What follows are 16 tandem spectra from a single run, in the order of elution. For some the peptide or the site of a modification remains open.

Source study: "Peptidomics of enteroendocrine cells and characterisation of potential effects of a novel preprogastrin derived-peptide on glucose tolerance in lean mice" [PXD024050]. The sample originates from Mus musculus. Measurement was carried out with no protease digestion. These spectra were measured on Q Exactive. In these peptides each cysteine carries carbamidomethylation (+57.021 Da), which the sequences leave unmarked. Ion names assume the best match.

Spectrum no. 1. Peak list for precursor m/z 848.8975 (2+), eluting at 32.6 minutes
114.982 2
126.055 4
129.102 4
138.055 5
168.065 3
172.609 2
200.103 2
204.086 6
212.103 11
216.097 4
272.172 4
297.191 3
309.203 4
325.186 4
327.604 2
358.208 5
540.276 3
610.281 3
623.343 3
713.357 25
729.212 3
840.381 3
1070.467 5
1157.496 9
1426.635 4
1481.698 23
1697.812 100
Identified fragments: 358.208 y3, 713.357 y7, 1070.467 y11, 1157.496 y12, 1481.698 y15, 216.097 b2, 540.276 b5, 129.102 y1-H2O, 610.281 b6-NH3, 840.381 prec-NH3²⁺, 325.186 internal PNL
Ranked matches: {"TNPNLSGQGDPGSNPNK": "90%"}

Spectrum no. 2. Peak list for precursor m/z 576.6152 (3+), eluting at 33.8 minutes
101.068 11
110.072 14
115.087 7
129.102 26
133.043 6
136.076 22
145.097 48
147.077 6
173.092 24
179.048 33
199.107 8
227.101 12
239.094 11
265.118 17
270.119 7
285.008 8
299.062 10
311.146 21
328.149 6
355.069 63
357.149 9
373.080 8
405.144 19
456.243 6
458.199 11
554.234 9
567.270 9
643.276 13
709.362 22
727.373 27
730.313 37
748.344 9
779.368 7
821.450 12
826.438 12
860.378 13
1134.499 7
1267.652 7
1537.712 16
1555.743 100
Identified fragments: 270.119 y2, 357.149 y3, 458.199 y4, 643.276 y6, 730.313 y7, 1555.743 y15, 173.092 b2, 1537.712 y15-H2O, 145.097 a2, 110.072 imm. H
Ranked matches: {"TAPSRPTSTVSGQTSNH": "90%"}

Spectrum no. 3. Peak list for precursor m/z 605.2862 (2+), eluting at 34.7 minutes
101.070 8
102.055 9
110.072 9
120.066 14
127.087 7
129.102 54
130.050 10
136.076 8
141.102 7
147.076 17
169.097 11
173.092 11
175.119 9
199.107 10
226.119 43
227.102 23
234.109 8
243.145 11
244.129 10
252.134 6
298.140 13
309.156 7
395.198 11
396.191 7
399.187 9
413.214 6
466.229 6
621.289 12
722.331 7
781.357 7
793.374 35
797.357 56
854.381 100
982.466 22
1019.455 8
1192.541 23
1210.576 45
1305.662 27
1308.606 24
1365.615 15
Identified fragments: 120.066 y1, 169.097 b2, 399.187 b4, 722.331 b7, 793.374 b8, 1019.455 b10, 102.055 y1-H2O, 173.092 y2-H2O, 252.134 b3-H2O, 141.102 a2
Ranked matches: {"APTEPPEAPEAT": "99%"}

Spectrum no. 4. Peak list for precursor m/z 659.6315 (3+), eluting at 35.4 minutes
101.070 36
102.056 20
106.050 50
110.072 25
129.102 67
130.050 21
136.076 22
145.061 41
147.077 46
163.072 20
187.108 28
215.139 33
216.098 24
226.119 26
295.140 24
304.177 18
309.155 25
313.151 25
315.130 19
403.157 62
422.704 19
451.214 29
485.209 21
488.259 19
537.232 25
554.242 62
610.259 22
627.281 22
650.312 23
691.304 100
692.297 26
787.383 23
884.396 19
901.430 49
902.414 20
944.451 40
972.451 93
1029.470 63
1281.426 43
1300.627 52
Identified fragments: 106.050 y1, 163.072 y2, 304.177 b2, 488.259 b4, 787.383 b7, 422.704 b8²⁺, 901.430 b9, 451.214 b9²⁺, 972.451 b10, 1029.470 b11, 145.061 y2-H2O, 884.396 b9-NH3, 691.304 b15-NH3²⁺, 216.098 internal GGT, 226.119 internal AGP, 295.140 internal PSQ-H2O, 313.151 internal PSQ, 101.070 imm. Q
Ranked matches: {"RFPSGNQGGAGPSQGSGGGTGGS": "90%"}

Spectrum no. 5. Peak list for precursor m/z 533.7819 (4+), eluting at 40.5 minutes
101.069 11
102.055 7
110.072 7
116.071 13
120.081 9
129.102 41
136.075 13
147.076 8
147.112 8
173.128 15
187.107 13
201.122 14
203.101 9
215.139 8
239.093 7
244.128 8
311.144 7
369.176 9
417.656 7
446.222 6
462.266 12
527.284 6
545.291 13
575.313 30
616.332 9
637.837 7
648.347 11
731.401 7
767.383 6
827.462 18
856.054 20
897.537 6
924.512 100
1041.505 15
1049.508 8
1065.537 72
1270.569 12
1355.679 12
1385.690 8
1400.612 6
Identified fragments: 147.112 y1, 575.313 y5, 731.401 y7, 637.837 y12²⁺, 446.222 b4, 545.291 b5, 616.332 b6, 129.102 y1-H2O, 1385.690 y13-NH3, 527.284 b5-H2O, 102.055 imm. E
Ranked matches: {"KTDTVANQGTKQEGVSNQVK": "90%"}

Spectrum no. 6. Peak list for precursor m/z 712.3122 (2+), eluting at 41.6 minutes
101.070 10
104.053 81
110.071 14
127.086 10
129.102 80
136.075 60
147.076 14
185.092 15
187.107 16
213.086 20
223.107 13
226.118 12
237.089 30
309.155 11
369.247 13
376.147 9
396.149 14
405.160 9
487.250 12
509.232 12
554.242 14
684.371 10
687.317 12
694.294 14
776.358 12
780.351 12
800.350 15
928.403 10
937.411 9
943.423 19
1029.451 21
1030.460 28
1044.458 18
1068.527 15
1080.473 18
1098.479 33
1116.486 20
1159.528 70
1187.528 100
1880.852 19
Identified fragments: 237.089 y2, 780.351 y7, 943.423 y8, 1030.460 y9, 800.350 b6, 928.403 b7, 1029.451 b8, 1116.486 b9, 1187.528 b10, 213.086 b2-H2O, 376.147 b3-H2O, 1098.479 b9-H2O, 1159.528 a10, 101.070 imm. Q, 104.053 imm. M, 136.075 imm. Y
Ranked matches: {"(ac)-TSYSYRQTSAMS": "99%"}

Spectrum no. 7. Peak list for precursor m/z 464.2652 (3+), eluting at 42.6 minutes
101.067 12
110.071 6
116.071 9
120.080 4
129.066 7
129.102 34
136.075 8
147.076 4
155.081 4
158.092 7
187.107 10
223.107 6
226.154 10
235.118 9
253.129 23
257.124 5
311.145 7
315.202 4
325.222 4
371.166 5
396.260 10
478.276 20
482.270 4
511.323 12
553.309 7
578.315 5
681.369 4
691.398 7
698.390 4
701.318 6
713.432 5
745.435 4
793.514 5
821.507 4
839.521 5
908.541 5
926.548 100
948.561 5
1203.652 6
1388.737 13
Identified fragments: 116.071 y1, 187.107 y2, 315.202 y3, 511.323 y5, 129.066 b2, 257.124 b3, 553.309 b6, 681.369 b8, 396.260 y4-H2O
Ranked matches: {"GAQAPKGAQAPVKAP": "90%"}
Likely also present: NASKQDGPLPKPH, charge 3, m/z 463.58; its peaks: 253.129 y2, 478.276 y4, 701.318 b7, 745.435 y7, 1203.652 y11

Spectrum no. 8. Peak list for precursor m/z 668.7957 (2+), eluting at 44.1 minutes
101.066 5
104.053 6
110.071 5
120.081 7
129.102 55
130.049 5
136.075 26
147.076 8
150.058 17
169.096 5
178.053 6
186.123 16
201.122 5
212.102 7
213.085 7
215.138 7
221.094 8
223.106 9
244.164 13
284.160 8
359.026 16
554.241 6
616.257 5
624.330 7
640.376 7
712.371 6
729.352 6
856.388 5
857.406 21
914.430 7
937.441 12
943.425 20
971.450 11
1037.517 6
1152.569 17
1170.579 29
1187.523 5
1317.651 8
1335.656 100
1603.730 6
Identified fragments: 150.058 y1, 221.094 y2, 856.388 y7, 943.425 y8, 1187.523 b10, 213.085 b2-H2O, 104.053 imm. M, 136.075 imm. Y
Ranked matches: {"(ac)-TSYSYRQTSAM": "90%"}

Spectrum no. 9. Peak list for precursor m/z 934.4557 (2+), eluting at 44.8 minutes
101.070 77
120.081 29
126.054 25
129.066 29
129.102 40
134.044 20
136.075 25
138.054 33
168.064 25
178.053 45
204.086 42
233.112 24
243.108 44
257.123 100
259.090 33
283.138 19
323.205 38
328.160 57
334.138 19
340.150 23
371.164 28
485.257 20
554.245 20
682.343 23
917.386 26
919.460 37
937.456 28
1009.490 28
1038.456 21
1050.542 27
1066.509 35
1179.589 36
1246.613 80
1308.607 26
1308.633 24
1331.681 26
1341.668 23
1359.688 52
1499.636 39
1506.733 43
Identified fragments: 134.044 y1, 233.112 y2, 129.066 b2, 257.123 b3, 328.160 b4, 1009.490 b12, 1066.509 b13, 1506.733 b17, 1246.613 b15-H2O, 1359.688 b16-H2O, 101.070 a2, 323.205 internal PPK
Ranked matches: {"GAQAPPKGASGSGPTIEEVD": "90%"}

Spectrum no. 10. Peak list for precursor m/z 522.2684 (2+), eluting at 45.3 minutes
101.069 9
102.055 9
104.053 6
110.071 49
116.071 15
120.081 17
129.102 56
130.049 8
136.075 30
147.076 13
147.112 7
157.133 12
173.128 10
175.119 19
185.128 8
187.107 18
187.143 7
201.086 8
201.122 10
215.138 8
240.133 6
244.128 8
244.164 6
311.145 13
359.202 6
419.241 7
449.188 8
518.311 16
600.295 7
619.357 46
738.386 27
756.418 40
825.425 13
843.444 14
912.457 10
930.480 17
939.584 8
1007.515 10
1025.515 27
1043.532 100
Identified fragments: 175.119 y1, 419.241 y3, 518.311 y4, 619.357 y5, 756.418 y6, 843.444 y7, 930.480 y8, 201.086 b2, 738.386 b7, 825.425 y7-H2O, 912.457 y8-H2O, 1043.532 prec, 104.053 imm. M, 110.071 imm. H
Ranked matches: {"(ac)-ASSHTVLMR": "99%"}

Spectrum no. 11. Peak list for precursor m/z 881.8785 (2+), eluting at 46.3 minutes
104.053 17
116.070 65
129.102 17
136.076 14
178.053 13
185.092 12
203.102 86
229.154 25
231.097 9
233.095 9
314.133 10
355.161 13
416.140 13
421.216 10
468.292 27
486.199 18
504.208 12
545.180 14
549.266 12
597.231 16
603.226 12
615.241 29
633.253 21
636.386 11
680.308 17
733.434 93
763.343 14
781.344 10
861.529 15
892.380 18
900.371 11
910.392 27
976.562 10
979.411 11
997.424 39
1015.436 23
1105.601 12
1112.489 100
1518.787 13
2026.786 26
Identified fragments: 116.070 y1, 203.102 y2, 1015.436 y9, 1112.489 y10, 185.092 y2-H2O, 314.133 y3-H2O, 900.371 y8-H2O, 997.424 y9-H2O, 504.208 b5-H2O, 633.253 b6-H2O, 231.097 internal TE, 233.095 internal TM, 355.161 internal PEQ, 486.199 internal PEQM, 549.266 internal PPPEQ, 680.308 internal PPPEQM, 104.053 imm. M
Ranked matches: {"STMTTEPPPEQMTESP": "90%"}

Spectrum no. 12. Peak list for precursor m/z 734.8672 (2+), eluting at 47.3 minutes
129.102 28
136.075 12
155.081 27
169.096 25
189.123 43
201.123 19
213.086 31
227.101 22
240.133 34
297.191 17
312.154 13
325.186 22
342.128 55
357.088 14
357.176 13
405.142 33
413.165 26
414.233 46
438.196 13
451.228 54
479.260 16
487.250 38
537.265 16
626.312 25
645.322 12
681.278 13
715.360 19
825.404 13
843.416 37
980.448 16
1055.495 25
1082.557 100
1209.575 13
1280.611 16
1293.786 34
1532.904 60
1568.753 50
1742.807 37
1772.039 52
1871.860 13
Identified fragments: 189.123 y2, 414.233 y5, 626.312 y7, 201.123 b2, 487.250 b5, 715.360 b7, 843.416 b8, 1055.495 b10, 1209.575 b12, 1280.611 b13, 825.404 b8-H2O, 325.186 internal PGAV, 357.176 internal QLD, 438.196 internal QPDP, 537.265 internal PDPGAV
Ranked matches: {"ISSAQLDQPDPGAVA": "99%"}

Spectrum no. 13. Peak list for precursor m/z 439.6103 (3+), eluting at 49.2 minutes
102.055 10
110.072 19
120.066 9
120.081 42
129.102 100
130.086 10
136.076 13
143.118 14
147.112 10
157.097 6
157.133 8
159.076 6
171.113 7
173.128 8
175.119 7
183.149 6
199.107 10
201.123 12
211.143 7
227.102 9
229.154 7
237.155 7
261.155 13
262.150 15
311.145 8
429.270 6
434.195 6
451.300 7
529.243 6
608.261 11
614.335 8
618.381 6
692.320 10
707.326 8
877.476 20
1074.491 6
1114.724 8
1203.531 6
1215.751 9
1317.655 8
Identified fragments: 120.066 y1, 618.381 y5, 1114.724 y10, 1215.751 y11, 102.055 y1-H2O, 157.097 b3-H2O²⁺
Ranked matches: {"TTKAVVVKKIET": "90%"}

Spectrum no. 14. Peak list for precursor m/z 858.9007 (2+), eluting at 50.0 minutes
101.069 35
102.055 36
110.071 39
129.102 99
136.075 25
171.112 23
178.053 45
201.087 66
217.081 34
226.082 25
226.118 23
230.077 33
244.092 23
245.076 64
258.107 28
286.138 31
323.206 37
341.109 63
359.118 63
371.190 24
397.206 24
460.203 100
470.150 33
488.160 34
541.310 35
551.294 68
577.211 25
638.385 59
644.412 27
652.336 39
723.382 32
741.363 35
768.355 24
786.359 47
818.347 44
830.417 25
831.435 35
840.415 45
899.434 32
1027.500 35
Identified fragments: 577.211 y5, 818.347 y8, 786.359 b7, 899.434 b8, 1027.500 b10, 201.087 y2-H2O, 768.355 b7-H2O, 101.069 imm. Q, 102.055 imm. E
Ranked matches: {"LAQQESEIAGIENDEA": "90%"}

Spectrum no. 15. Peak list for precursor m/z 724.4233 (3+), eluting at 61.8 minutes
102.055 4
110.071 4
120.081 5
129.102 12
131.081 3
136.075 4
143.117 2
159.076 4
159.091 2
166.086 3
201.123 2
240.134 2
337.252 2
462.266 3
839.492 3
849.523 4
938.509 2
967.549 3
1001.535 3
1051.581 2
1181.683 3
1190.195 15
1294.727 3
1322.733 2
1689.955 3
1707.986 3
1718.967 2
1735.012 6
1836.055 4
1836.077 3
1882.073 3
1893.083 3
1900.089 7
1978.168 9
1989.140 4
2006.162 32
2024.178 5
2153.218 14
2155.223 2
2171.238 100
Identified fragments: 166.086 y1, 849.523 y7, 1900.089 y15, 159.076 b2, 839.492 b7, 967.549 b8, 1322.733 b11, 1707.986 b14, 1836.055 b15, 1893.083 b16, 2006.162 b17, 1882.073 y15-H2O, 1689.955 b14-H2O, 1989.140 b17-NH3, 131.081 a2, 1978.168 a17, 2171.238 prec, 102.055 imm. E, 120.081 imm. F, 159.091 imm. W
Ranked matches: {"SALPRWKQQNIKKEKGLF": "99%"}

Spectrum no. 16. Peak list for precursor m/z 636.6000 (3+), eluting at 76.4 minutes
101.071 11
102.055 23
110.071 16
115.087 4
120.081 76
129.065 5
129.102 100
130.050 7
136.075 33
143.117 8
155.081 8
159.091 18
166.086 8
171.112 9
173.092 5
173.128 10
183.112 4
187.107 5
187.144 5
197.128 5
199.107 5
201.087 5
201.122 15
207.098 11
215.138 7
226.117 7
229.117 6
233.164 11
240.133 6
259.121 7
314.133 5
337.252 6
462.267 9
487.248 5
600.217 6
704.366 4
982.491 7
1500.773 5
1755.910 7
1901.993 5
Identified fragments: none
Ranked matches: unassigned